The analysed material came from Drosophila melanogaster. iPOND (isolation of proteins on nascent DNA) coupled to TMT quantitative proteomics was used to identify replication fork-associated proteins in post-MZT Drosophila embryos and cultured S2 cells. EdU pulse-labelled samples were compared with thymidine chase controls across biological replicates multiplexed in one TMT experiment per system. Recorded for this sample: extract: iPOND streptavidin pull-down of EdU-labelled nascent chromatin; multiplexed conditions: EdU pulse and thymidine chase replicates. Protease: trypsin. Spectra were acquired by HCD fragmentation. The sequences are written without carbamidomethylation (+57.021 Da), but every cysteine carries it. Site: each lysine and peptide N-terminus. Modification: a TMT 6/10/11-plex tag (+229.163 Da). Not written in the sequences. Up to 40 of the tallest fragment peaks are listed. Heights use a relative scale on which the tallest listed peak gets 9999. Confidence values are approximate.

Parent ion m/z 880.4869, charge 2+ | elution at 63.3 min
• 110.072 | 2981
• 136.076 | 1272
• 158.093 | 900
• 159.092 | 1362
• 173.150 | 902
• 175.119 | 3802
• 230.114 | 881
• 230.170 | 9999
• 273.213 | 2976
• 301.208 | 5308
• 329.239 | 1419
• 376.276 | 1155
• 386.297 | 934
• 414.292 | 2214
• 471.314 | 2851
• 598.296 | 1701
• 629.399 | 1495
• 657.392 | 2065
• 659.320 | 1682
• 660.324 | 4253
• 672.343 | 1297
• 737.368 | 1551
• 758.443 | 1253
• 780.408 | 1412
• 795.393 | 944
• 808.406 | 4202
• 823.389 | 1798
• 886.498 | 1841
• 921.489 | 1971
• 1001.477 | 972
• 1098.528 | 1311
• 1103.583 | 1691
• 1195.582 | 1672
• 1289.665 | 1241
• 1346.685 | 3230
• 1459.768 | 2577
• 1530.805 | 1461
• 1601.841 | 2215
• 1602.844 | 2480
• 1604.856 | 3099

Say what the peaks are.
y1 +R = 175.119, y10 = 1103.583, y11 +W = 1289.665, y12 +G = 1346.685, y13 +L = 1459.768, b1 +A = 301.208, b2 +L = 414.292, b3 +G = 471.314, b4 +W = 657.392, b5 +T = 758.443, b6 +Q = 886.498, y1-NH3 = 158.093, a1 = 273.213, a2 = 386.297, a4 = 629.399, int(SAA) = 230.114, Imm-W = 159.092, cleaved tag = 230.170

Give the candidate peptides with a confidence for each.
#1 ALGWTQTQQLSAAR [0.99]